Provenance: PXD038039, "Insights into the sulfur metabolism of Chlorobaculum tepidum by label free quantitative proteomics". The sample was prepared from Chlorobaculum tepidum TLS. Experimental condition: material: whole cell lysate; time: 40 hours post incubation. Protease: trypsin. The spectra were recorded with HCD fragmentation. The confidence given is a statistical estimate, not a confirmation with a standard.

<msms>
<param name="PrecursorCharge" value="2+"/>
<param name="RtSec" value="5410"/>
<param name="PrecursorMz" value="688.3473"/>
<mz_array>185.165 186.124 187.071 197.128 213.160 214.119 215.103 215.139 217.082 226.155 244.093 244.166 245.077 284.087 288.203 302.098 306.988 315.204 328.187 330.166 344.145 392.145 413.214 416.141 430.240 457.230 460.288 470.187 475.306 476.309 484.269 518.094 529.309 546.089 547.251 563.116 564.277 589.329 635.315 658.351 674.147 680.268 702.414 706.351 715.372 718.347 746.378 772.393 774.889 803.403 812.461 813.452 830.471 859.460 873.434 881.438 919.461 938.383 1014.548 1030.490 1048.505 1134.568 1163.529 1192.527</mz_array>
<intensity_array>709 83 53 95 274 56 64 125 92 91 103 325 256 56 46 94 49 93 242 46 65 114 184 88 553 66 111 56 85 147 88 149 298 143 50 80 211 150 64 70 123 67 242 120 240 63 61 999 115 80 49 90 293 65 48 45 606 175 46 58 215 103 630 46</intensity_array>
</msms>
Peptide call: LVDEFGGEVPASR
Conf.: 0.99
Theoretical neutral mass: 1374.6779 Da | Precursor error: +1.5 ppm | Share of listed intensity explained: 58% | Source protein: Endonuclease III (nth, Q8KBS3) | Location: 99-111 | Precursor neutral mass: 1374.680 Da | Order not shown by the fragments: L1-V2, P10-R13
Matched peaks:
| m/z | ion |
|---|---|
| 430.24 | y4 |
| 529.31 | y5 +V |
| 658.35 | y6 +E |
| 715.37 | y7 +G |
| 772.39 | y8 +G |
| 919.46 | y9 +F |
| 1048.51 | y10 +E |
| 1163.53 | y11 +D |
| 213.16 | b2 +LV |
| 328.19 | b3 +D |
| 457.23 | b4 +E |
| 413.21 | y4-NH3 |
| 1030.49 | y10-H2O |
| 185.17 | a2 |
| 187.07 | GE internal |
| 197.13 | VP internal |
| 215.10 | VD internal |
| 217.08 | DE-CO internal |
| 244.09 | GGE internal |
| 245.08 | DE internal |
| 344.15 | VDE internal |
| 392.15 | DEF internal |